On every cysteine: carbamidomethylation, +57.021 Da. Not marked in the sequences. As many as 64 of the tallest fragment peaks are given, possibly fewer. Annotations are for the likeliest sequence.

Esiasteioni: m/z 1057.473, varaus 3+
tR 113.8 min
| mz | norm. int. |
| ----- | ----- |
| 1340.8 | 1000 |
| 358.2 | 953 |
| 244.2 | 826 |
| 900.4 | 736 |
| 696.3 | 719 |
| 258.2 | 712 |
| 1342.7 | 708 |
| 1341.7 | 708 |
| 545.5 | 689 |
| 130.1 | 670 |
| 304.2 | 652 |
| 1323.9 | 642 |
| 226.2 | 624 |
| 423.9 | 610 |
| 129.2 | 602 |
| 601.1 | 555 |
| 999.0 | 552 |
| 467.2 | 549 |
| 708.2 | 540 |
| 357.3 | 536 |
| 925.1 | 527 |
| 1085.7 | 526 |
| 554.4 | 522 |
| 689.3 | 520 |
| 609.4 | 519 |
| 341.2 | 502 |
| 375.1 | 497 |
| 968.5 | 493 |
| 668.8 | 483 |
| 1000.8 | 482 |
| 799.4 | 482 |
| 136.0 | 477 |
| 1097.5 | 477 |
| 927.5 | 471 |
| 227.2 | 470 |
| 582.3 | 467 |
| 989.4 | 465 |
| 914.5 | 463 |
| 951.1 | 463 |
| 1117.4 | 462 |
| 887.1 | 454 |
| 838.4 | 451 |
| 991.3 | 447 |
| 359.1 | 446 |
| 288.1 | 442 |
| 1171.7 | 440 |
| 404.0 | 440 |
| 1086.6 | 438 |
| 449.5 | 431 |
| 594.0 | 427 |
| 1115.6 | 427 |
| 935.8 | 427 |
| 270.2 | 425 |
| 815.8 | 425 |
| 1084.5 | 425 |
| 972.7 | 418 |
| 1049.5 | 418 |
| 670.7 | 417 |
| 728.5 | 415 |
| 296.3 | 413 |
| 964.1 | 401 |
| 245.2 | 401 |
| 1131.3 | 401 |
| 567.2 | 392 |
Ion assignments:
ion	m/z
y2 +PK	244.2
y3 +N	358.2
y6 +QLE	728.5
y7 +A	799.4
y10 +NTT	1115.6
y12 +PQ	1340.8
b3 +SSE	304.2
b21++	1085.7
b26++	1342.7
y1-H2O	129.2
y2-H2O	226.2
b8 or y8	900.4
y12 isotope	1341.7
First choice: SSEVS(+79.97)SQDPDSGVAGEFAPQNTTAQLENPK
Confidence: very low
Alternative assignments: SSEVSS(+79.97)QDPDSGVAGEFAPQNTTAQLENPK [very low]; SSEVSSQDPDS(+79.97)GVAGEFAPQNTTAQLENPK [very low]
Localization is not certain.
From protein: THO complex subunit HPR1 (HPR1, P17629) | Residues: 702-731 | Neutral mass: 3169.397 Da

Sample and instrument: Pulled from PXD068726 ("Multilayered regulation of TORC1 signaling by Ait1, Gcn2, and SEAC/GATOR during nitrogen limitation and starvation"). In terms of species, the sample is from Saccharomyces cerevisiae. Digestion was done with trypsin. Spectra from Orbitrap Fusion Lumos. Fragment m/z values are accurate only to about 0.5.